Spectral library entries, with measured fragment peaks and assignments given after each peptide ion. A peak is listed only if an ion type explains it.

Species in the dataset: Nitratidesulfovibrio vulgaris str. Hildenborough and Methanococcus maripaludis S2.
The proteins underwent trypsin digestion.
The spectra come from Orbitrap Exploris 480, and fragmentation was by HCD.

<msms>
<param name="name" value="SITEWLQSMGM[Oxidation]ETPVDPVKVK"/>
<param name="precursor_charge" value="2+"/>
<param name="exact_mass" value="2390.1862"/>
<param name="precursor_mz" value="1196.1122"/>
<mz>129.103 159.092 173.129 201.125 231.099 246.183 325.227 374.279 413.204 417.179 424.294 431.217 530.261 570.400 589.300 599.287 617.298 685.434 712.367 730.385 858.430 881.552 927.460 945.469 980.993 982.594 1058.502 1096.062 1111.641 1164.106 1164.609 1187.101 1187.606 1251.696 1315.698 1446.740 1533.778 1661.849 1662.840</mz>
<abundance>33 13 7 10 6 6 6 11 21 15 9 24 6 100 13 20 22 14 12 15 11 35 9 7 5 9 6 6 6 27 64 12 27 11 25 10 16 7 8</abundance>
<assignment>"y(1)-H2O+" "imm W" "a(2)+" "b(2)+" "TE internal" "y(2)+" "PVK internal" "y(3)+" "b(4)-H2O+" "TEW internal" "PVKV internal" "b(4)+" "ITEW internal" "y(5)+" "a(5)+" "b(5)-H2O+" "b(5)+" "y(6)+" "b(6)-H2O+" "b(6)+" "b(7)+" "y(8)+" "b(8)-H2O+" "b(8)+" "y(17)++" "y(9)+" "b(9)-H2O+" "y(19)++" "y(10)+" "precursor-CH4SO++" "precursor-CH4SO++ isotope" "precursor-H2O++" "precursor-NH3++" "y(12)-CH4SO+" "y(12)+" "y(13)+" "y(14)+" "y(15)+" "y(15)+ isotope"</assignment>
</msms>
Probability: 0.99